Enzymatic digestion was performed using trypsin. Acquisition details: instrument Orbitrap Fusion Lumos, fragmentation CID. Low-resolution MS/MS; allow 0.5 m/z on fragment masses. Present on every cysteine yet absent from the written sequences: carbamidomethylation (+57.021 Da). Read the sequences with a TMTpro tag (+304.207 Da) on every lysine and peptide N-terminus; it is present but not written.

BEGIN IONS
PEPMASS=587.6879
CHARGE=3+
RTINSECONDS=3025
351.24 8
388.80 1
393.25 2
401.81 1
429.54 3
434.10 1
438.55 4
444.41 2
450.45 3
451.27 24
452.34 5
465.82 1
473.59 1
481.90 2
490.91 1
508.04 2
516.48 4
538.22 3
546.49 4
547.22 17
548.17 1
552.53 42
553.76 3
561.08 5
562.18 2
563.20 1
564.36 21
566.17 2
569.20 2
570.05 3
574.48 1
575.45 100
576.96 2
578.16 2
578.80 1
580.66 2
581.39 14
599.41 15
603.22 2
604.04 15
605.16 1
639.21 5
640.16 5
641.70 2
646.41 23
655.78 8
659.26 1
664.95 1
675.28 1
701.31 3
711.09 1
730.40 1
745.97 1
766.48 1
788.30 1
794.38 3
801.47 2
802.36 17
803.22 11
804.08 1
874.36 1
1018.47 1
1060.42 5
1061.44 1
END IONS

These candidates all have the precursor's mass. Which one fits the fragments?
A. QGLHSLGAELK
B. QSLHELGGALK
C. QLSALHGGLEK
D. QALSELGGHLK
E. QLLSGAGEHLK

E (QLLSGAGEHLK).

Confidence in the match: firm
Peak identities: y1 = 451.27; y2 = 564.36; y3 = 701.31; y3++ = 351.24; b8 = 1060.42; y2-NH3 = 547.22; b9++ or y9-H2O++ = 599.41; b10++ or y10-H2O++ = 655.78; y1 13C = 452.34; y2-NH3 13C = 548.17; b8 13C = 1061.44